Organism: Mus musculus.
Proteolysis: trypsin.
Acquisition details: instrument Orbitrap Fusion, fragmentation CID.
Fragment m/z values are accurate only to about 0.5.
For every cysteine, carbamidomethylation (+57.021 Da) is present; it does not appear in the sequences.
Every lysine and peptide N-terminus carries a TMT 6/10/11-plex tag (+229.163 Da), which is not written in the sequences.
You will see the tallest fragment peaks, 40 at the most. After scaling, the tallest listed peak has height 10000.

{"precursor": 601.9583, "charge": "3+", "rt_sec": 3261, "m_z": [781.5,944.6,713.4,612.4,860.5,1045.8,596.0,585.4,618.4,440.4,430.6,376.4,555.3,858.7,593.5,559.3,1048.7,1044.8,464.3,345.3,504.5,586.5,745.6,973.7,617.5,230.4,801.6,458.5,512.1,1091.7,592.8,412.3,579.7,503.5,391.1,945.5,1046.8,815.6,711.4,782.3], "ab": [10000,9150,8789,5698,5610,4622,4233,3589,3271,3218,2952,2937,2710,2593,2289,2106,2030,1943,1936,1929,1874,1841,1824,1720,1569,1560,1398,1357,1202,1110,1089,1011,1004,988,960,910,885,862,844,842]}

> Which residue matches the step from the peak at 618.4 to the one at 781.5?
That is a gap of 163.1, so it matches tyrosine (Y) (residue mass 163.1).

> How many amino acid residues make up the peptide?
14 amino acid residues.

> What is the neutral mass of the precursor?
Subtract 1.00728 from the m/z and multiply the result by 3: 1802.853 Da.

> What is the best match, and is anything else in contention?
AYPGYYFTGDGAHR
Probability: 99%

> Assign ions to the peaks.
y4	440.4
b2	464.3
y9-H2O++	503.5
y5	555.3
precursor-H2O+++	596.0
y6	612.4
b4	618.4
b11++	711.4
y7	713.4
b5	781.5
b13++	815.6
y8	860.5
b6	944.6
b6 M+1	945.5
b7	1091.7

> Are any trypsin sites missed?
It has none.